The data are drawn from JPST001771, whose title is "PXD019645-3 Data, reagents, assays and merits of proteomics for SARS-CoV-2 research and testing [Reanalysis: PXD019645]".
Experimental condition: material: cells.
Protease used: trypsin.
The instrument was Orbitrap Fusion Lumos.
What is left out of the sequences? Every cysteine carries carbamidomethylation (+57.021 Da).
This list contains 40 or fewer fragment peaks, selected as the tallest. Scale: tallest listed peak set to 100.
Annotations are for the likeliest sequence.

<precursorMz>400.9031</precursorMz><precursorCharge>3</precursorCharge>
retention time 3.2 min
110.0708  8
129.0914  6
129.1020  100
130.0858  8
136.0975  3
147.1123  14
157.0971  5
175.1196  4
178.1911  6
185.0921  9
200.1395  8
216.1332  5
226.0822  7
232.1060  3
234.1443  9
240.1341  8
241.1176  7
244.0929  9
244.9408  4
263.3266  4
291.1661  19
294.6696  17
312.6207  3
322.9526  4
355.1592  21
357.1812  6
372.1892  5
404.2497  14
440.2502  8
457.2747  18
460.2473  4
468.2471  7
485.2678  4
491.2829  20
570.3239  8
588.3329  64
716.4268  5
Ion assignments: 147.1123 y1 +K, 234.1443 y2 +S, 291.1661 y3 +G, 404.2497 y4 +L, 491.2829 y5 +S, 588.3329 y6 +P, 294.6696 y6++, 716.4268 y7 +K, 372.1892 b3 +KEN, 485.2678 b4 +I, 129.1020 y1-H2O, 130.0858 y1-NH3, 216.1332 y2-H2O, 570.3239 y6-H2O, 240.1341 b2-H2O, 241.1176 b2-NH3, 355.1592 b3-NH3, 468.2471 b4-NH3, 457.2747 a4, 157.0971 int. PS-CO, 185.0921 int. PS, 226.0822 int. EN-H2O, 244.0929 int. EN
Possible peptides:
* KENIKPSLGSK (99%)
Elemental formula: C52H93N15O17
Explained intensity: 85%
Bond coverage: 8 of 10
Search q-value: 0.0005
Precursor neutral mass: 1199.687 Da
Order not fixed by the main ion series: K1-N3